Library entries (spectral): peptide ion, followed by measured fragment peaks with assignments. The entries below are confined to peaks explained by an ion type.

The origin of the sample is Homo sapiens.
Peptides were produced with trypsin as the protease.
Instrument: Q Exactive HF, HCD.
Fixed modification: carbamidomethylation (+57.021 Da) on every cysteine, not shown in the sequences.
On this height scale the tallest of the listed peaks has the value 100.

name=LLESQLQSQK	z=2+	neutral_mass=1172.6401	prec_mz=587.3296
#mass | height (%) | label
199.181 | 100 | a2
947.479 | 68 | y8
129.102 | 49 | y1-18
227.176 | 39 | b2
818.437 | 38 | y7
147.113 | 28 | y1
362.203 | 28 | y3
603.346 | 22 | y5
216.098 | 20 | internal-SQ
130.086 | 18 | y1-17
490.263 | 17 | y4
929.468 | 15 | y8-18
327.130 | 11 | internal-ESQ-18
1060.561 | 11 | y9
243.134 | 9 | internal-LE
215.139 | 8 | internal-LE-28
473.234 | 7 | y4-17
472.252 | 7 | y4-18
731.406 | 7 | y6
258.145 | 7 | y2-17
198.087 | 7 | internal-SQ-18
714.376 | 6 | y6-17
345.140 | 5 | internal-ESQ
329.182 | 5 | internal-SQL
END
Match confidence: 0.99

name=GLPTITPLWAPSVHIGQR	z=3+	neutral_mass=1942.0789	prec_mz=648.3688
#mass | height (%) | label
893.495 | 100 | y8
964.533 | 37 | y9
199.108 | 34 | internal-PT
447.252 | 31 | y8(2+)
171.113 | 28 | b2
143.118 | 27 | a2
181.097 | 26 | internal-PT-18
159.092 | 26 | W immonium
680.878 | 25 | y12(2+)
1150.610 | 23 | y10
183.149 | 23 | internal-LP-28
211.144 | 22 | internal-LP
468.261 | 21 | internal-PLWA
294.181 | 18 | internal-LPT-18
397.224 | 17 | internal-PLW
312.192 | 16 | internal-LPT
413.240 | 13 | internal-PTIT
610.342 | 13 | y5
731.403 | 12 | y13(2+)
215.139 | 12 | internal-TI
360.199 | 11 | y3
575.809 | 10 | y10(2+)
187.144 | 9 | internal-TI-28
1360.750 | 9 | y12
482.770 | 9 | y9(2+)
473.283 | 9 | y4
796.443 | 9 | y7
623.379 | 8 | internal-PTITPL
498.271 | 8 | internal-TPLW
175.119 | 7 | y1
351.202 | 6 | b4-18
197.129 | 6 | internal-TI-18
369.212 | 6 | b4
464.286 | 4 | b5-18
END
Match confidence: 0.99

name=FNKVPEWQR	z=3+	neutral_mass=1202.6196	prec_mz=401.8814
#mass | height (%) | label
120.081 | 100 | F immonium
715.352 | 49 | y5
175.119 | 30 | y1
489.253 | 27 | y3
243.145 | 15 | internal-NK
159.092 | 13 | W immonium
342.213 | 12 | internal-NKV
303.177 | 11 | y2
618.300 | 10 | y4
814.422 | 9 | y6
358.179 | 9 | y5(2+)
209.092 | 8 | internal-PE-18
600.287 | 7 | y4-18
227.102 | 6 | internal-PE
199.108 | 5 | internal-PE-28
197.129 | 5 | internal-VP
286.151 | 5 | y2-17
158.092 | 4 | y1-17
262.119 | 4 | b2
236.619 | 3 | y3-17(2+)
472.257 | 3 | b4-17
END
Match confidence: 0.99

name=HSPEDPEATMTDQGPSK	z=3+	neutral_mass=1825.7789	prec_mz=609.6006
#mass | height (%) | label
566.221 | 100 | b5
732.352 | 76 | y7
129.102 | 67 | y1-18
147.113 | 48 | y1
792.315 | 45 | b7
225.098 | 44 | b2
388.219 | 34 | y4
631.305 | 33 | y6
964.442 | 32 | y9
548.209 | 29 | b5-18
130.086 | 28 | y1-17
331.198 | 24 | y3
342.129 | 21 | internal-PED
499.251 | 20 | y5-17
516.279 | 19 | y5
157.097 | 16 | y3-18(2+)
946.388 | 16 | b9-18
332.140 | 15 | b6(2+)
1035.479 | 14 | y10
663.272 | 13 | b6
298.140 | 10 | internal-PEA
1017.464 | 10 | y10-18
END
Match confidence: 0.99